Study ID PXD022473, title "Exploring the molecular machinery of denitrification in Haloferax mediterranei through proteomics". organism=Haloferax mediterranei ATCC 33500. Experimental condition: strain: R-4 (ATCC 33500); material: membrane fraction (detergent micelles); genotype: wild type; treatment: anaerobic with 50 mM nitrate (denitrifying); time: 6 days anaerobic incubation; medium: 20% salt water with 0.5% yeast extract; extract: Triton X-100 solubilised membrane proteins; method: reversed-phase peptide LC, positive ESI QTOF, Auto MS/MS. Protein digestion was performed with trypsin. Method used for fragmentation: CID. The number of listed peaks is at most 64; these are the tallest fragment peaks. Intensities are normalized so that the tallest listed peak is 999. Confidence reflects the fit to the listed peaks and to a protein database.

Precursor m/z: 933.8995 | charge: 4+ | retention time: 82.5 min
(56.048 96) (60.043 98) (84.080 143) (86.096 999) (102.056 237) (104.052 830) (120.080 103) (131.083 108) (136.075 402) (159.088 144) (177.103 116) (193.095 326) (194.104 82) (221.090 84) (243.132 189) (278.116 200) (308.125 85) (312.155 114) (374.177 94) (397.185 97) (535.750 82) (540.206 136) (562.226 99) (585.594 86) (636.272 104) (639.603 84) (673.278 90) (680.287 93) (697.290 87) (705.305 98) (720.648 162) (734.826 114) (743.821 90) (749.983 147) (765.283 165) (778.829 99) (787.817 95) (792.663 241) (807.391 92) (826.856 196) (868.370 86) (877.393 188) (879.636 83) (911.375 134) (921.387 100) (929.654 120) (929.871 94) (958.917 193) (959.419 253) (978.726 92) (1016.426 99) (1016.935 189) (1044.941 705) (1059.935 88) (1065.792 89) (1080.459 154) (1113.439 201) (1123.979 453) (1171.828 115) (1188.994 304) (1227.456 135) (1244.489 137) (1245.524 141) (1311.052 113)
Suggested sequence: GYGFDNQTTEMLESAGDYTWGDSHHPSLSETDGK
How sure: very likely
Elemental formula: C159H226N42O61S
Precursor error: +2.5 ppm
Explained intensity: 71%
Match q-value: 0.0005
Source protein: Nitrous-oxide reductase (nosZ, I3R9L6)
Precursor neutral mass: 3731.569 Da
Order taken from the database: G1-Y2, F4-D5, N6-E10, W20-G21, D22-H24, H25-L28, S29-K34
Identified fragments:
60.043: immonium S
84.080: immonium K-NH3
86.096: immonium L/I
102.056: immonium E
104.052: immonium M
120.080: immonium F
136.075: immonium Y
159.088: immonium W
193.095: a2
221.090: b2
243.132: internal LE
278.116: b3
535.750: y10++
540.206: b5
636.272: y6
639.603: y17+++
705.305: y13++
720.648: y20+++
765.283: b7-NH3
792.663: y22+++
826.856: y15++
868.370: y16-H2O++
877.393: y16++
929.654: precursor-NH3++++
958.917: y17++
959.419: y17++ M+1
1016.426: y18++
1016.935: y18++ M+1
1044.941: y19++
1080.459: y20++
1113.439: b10
1123.979: y21++
1227.456: b11-NH3
1244.489: b11